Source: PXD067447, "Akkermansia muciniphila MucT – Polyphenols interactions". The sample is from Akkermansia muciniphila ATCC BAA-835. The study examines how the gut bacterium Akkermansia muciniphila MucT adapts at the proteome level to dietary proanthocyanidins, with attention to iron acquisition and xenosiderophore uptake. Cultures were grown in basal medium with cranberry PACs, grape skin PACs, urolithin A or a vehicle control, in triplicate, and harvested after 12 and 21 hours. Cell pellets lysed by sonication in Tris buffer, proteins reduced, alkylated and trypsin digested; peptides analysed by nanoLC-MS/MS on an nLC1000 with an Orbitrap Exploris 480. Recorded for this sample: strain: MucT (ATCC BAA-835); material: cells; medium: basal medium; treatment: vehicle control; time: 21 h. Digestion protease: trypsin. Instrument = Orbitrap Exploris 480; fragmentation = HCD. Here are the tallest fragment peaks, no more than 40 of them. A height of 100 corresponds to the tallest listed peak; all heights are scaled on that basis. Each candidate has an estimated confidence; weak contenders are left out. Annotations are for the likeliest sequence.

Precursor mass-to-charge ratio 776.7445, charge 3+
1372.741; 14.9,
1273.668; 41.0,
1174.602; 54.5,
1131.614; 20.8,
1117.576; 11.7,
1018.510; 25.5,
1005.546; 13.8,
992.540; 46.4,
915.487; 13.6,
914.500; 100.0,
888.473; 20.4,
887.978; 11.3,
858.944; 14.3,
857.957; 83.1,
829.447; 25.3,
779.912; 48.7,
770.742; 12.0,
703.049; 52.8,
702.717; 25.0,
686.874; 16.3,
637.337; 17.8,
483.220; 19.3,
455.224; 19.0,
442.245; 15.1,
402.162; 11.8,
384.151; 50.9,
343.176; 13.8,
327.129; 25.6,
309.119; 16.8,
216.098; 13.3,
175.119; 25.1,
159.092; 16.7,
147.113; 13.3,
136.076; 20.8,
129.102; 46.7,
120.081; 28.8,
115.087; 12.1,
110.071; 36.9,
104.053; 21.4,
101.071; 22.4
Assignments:
m/z 147.113: y1 +K
m/z 1018.510: y9
m/z 1117.576: y10 +V
m/z 1174.602: y11 +G
m/z 1273.668: y12 +V
m/z 637.337: y12 2+
m/z 1372.741: y13 +V
m/z 686.874: y13 2+
m/z 779.912: y14 2+ +W
m/z 829.447: y15 2+ +V
m/z 857.957: y16 2+ +G
m/z 914.500: y17 2+ +L
m/z 992.540: y19 2+ +GV
m/z 402.162: b4
m/z 129.102: y1-H2O
m/z 327.129: b3-H2O
m/z 384.151: b4-H2O
m/z 483.220: b5-H2O
m/z 770.742: parent-H2O 3+
m/z 216.098: int. SQ
m/z 343.176: int. GVW
m/z 442.245: int. GVWV
m/z 101.071: imm(Q)
m/z 104.053: imm(M)
m/z 159.092: imm(W)
Ranking:
1. ESQGVLGVWVVGVNAANRDMVK | 99%
Molecular formula: C101H166N30O31S | Theoretical neutral mass: 2327.2056 Da | Error: +2.6 ppm | Intensity explained: 70% | Measured neutral mass: 2327.212 Da